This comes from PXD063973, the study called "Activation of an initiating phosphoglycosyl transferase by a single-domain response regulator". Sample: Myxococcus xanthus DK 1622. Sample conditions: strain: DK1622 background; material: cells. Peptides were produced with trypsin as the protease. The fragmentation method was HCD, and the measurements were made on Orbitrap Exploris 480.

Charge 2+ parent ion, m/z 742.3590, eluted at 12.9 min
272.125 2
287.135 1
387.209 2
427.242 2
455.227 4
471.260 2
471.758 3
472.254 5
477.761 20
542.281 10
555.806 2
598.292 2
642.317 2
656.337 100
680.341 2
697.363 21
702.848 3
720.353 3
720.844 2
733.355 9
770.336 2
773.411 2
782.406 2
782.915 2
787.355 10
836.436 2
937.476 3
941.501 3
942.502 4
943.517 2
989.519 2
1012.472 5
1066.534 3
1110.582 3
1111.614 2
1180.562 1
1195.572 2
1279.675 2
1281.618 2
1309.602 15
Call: GDVEETRPGAPAER
Assignment confidence: almost certain
Mods: none
Calculated monoisotopic mass: 1482.7063 Da
Precursor error: -1.9 ppm
Intensity explained: 83%
Cleavages seen: 8 of 13
Protein: Small ribosomal subunit protein bS6 (rpsF, Q1D291)
Protein's organism: Myxococcus xanthus
Neutral mass: 1482.703 Da
Order not shown by the fragments: G1-D2, T6-R7, P8-A10, P11-A12
Fragment matches:
272.13 b3
287.14 y2-NH3
455.23 y4-NH3
472.25 y4
477.76 y9++
542.28 y10++
598.29 y11-NH3++
656.34 y12++
680.34 y7-NH3
697.36 y7
733.36 prec-H2O++
770.34 b7-NH3
787.36 b7
836.44 y8-NH3
1012.47 b10
1066.53 y10-NH3
1180.56 b12
1195.57 y11-NH3
1281.62 a13
1309.60 b13